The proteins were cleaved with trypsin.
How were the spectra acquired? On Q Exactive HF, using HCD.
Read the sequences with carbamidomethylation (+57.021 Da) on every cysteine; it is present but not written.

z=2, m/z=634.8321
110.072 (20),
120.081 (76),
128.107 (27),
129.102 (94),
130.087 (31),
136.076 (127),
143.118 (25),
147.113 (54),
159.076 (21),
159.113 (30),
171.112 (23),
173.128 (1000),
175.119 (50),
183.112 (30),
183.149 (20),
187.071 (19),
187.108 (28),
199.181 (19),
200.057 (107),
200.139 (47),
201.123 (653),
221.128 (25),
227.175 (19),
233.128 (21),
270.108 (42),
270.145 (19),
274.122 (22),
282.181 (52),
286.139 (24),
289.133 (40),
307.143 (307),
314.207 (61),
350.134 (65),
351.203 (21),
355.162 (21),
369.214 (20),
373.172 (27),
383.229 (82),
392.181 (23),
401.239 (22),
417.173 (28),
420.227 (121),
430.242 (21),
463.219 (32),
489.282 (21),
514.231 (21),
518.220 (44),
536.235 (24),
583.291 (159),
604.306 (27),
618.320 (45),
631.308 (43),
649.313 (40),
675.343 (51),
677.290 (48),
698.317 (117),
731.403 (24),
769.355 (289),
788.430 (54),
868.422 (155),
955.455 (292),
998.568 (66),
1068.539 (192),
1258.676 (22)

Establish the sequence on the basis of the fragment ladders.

For precursor m/z 634.8321 and charge 2+: neutral mass 1267.650 Da.

Stepping through the y ions from the C-terminus, beginning from water plus a proton (19.018):
y1 147.113: +128.095 = K
y2 307.143: +160.030 = C(+57.02)
y3 420.227: +113.084 = L/I
y4 583.291: +163.064 = Y
y5 698.317: +115.026 = D
y6 769.355: +71.038 = A
y7 868.422: +99.067 = V
y8 955.455: +87.033 = S
y9 1068.539: +113.084 = L/I
From the final y ion to the full peptide (MH+): 200.12 = a gap that could be L/I + S, or T + V

b series, read from the N-terminus, starting from a proton (1.007):
b2 201.123: +200.116 = a gap that could be L/I + S, or T + V
b3 314.207: +113.084 = L/I
b4 401.239: +87.032 = S

That gives [gap 200.116]LSVADYLCK; these steps do not settle the rest. L stands for leucine or isoleucine, which have the same mass.

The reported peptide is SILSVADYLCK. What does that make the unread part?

SI weighs 200.116, for the gap of 200.116.
Total: 1267.648 Da calculated, 1267.650 Da from the precursor.

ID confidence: secure, 99%
Annotation: 173.13 -> a2; 201.12 -> b2; 307.14 -> y2; 955.46 -> y8; 769.36 -> y6; 1068.54 -> y9; 583.29 -> y4; 868.42 -> y7; 136.08 -> Y immonium; 420.23 -> y3; 698.32 -> y5; 129.10 -> y1-H2O; 383.23 -> b4-H2O; 350.13 -> int. ADY; 314.21 -> b3; 147.11 -> y1; 289.13 -> y2-H2O; 463.22 -> int. ADYL; 130.09 -> y1-NH3; 159.11 -> int. SV-CO; 183.11 -> b2-H2O; 187.11 -> int. SV; 373.17 -> int. SVAD; 143.12 -> int. VA-CO; 286.14 -> int. VAD; 392.18 -> int. DYL; 171.11 -> int. VA; 401.24 -> b4; 274.12 -> int. LC; 159.08 -> int. AD-CO; 227.18 -> int. IL; 187.07 -> int. AD; 199.18 -> int. IL-CO